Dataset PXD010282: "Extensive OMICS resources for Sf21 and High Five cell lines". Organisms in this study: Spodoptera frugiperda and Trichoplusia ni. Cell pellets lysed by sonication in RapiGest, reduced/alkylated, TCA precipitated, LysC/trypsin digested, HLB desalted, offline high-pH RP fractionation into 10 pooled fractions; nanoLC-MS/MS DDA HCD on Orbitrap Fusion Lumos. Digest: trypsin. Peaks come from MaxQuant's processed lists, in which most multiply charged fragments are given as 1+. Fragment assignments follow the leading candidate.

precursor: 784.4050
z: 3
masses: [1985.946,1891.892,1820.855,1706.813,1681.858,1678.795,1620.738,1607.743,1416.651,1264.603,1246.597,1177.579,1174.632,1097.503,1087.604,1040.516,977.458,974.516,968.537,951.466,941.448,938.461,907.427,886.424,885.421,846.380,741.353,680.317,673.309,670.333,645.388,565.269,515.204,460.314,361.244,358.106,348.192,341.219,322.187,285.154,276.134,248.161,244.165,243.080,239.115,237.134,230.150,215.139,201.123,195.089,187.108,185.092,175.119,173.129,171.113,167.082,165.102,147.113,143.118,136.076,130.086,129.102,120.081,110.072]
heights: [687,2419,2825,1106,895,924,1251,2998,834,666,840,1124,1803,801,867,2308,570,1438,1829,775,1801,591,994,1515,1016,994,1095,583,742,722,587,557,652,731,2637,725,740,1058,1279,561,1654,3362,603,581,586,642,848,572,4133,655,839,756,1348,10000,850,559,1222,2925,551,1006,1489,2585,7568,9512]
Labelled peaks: y1 +K (147.113), y2 +T (248.161), y3 +L (361.244), y4 +V (460.314), y6 +NA (645.388), y9 +DDV (974.516), y10 +I (1087.604), y11 +S (1174.632), b2 +SI (201.123), b3 +F (348.192), b6 +QGH (670.333), b9 +AAE (941.448), b10 +V (1040.516), b11 +H (1177.579), b12 +S (1264.603), b15 +IDD (1607.743), b16 +V (1706.813), b17 +N (1820.855), b18 +A (1891.892), y1-H2O (129.102), y1-NH3 (130.086), y2-H2O (230.150), b12-H2O (1246.597), a2 (173.129), int. AV-CO (143.118), int. AV (171.113), int. GH (195.089), int. LT (215.139), int. VH (237.134), int. FQ (276.134), int. VNA (285.154), imm H (110.072), imm F (120.081)
Best match: SIFQGHAAEVHSIDDVNAVLTK
P(correct): 99%
Precursor mass error: +0.6 ppm
Explained intensity: 73%
Cleavages seen: 15 of 21
Residues whose order the peaks leave open: S1-I2, Q4-H6, A7-E9